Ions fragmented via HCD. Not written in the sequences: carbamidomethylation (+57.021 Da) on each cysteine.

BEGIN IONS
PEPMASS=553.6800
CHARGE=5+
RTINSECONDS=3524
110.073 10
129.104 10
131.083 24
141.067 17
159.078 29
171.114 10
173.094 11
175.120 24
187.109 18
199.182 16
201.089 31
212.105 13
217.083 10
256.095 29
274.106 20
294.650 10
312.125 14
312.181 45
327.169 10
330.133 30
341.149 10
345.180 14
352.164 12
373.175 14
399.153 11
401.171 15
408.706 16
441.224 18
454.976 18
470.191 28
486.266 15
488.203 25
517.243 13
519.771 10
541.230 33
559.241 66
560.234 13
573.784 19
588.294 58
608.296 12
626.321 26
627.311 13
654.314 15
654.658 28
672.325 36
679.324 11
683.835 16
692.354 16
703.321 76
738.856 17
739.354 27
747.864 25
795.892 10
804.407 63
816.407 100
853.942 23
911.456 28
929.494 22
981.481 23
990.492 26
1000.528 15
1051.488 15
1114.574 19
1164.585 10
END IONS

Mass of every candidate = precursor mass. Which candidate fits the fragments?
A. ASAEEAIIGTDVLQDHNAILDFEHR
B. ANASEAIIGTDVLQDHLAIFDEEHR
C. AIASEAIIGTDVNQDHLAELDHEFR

ASAEEAIIGTDVLQDHNAILDFEHR, listed as A. Ion types: b and y; matched: 23 for A, 3 for B and 7 for C.

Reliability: confident, 99%
Explained peaks:
- 110.073: H immonium
- 131.083: a2
- 141.067: b2-H2O
- 159.078: b2
- 171.114: int IG
- 173.094: int AE-CO
- 175.120: y1
- 201.089: int AE
- 212.105: b3-H2O
- 217.083: int TD
- 256.095: int GTD-H2O
- 274.106: int GTD
- 294.650: y4^2
- 312.181: y2
- 330.133: int AEE
- 341.149: b4-H2O
- 352.164: y5^2
- 373.175: int GTDV
- 401.171: int AEEA
- 408.706: y6^2
- 441.224: y3
- 470.191: b5-H2O
- 488.203: b5
- 541.230: b6-H2O
- 559.241: b6
- 588.294: y4
- 626.321: y10^2
- 654.314: b7-H2O
- 672.325: b7
- 683.835: y11^2
- 703.321: y5
- 738.856: y12-H2O^2
- 739.354: y12-NH3^2
- 747.864: y12^2
- 795.892: y13-NH3^2
- 804.407: y13^2
- 816.407: y6
- 853.942: y14^2
- 911.456: y15^2
- 929.494: y7
- 981.481: y17-H2O^2
- 990.492: y17^2
- 1000.528: y8
- 1114.574: y9